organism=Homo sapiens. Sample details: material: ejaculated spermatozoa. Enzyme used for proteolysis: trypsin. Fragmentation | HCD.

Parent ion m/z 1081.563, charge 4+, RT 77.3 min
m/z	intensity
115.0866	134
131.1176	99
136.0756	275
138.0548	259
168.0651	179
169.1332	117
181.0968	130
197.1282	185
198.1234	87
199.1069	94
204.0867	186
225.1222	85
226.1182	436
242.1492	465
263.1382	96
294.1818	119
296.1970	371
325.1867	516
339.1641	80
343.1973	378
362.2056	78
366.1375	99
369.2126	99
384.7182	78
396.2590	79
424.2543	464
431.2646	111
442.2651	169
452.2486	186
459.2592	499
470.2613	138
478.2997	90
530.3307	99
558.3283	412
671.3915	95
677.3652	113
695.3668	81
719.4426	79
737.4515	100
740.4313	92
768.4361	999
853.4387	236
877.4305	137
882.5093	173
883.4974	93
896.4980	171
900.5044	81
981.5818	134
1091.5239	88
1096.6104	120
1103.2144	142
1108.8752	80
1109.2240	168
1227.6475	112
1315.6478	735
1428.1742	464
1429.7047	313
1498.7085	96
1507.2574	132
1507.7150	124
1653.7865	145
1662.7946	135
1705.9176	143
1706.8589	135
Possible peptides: {"IQTVPVVYVPTLGTPQPGFFNSTSSPPHFMSLQPPLAQSR": "probable, 90%"}
PTMs: none
Molecular formula: C199H304N50O56S
Calculated monoisotopic mass: 4322.2198 Da
Share of listed intensity explained: 76%
Bonds covered: 16 of 39
Protein: Nuclear pore membrane glycoprotein 210-like (NUP210L, Q5VU65)
Neutral mass: 4322.223 Da
Residues whose order the peaks leave open: I1-Q2, P5-V7, P10-L12, G13-T14, P15-Q16, P17-F20, N21-S25, P26-F29, S31-L32, P35-R40
Identified fragments: 768.4361 [y7] | 1315.6478 [y24^2] | 325.1867 [b3-18] | 459.2592 [internal-PVVY] | 242.1492 [b2] | 1428.1742 [y26^2] | 424.2543 [b4-18] | 226.1182 [internal-PQ] | 558.3283 [internal-PVVYV] | 343.1973 [b3] | 296.1970 [internal-VPV] | 136.0756 [imm Y] | 853.4387 [y15^2] | 197.1282 [internal-VP] | 882.5093 [b8-18] | 896.4980 [y8] | 442.2651 [b4] | 1705.9176 [y15] | 470.2613 [internal-PTLGT] | 877.4305 [y24^3] | 1662.7946 [y31^2] | 981.5818 [b9-18] | 1507.2574 [y28^2] | 181.0968 [internal-PT-18] | 1096.6104 [y10] | 169.1332 [internal-VP-28] | 1227.6475 [y11] | 737.4515 [b7] | 369.2126 [internal-PTLG] | 1498.7085 [y28-17^2] | 263.1382 [internal-VY] | 671.3915 [y6] | 199.1069 [internal-PT] | 883.4974 [b8-17] | 1091.5239 [y20^2] | 198.1234 [internal-PQ-28] | 225.1222 [b2-17] | 900.5044 [b8] | 1108.8752 [y31^3] | 719.4426 [b7-18] | 362.2056 [internal-VVY] | 384.7182 [y7^2]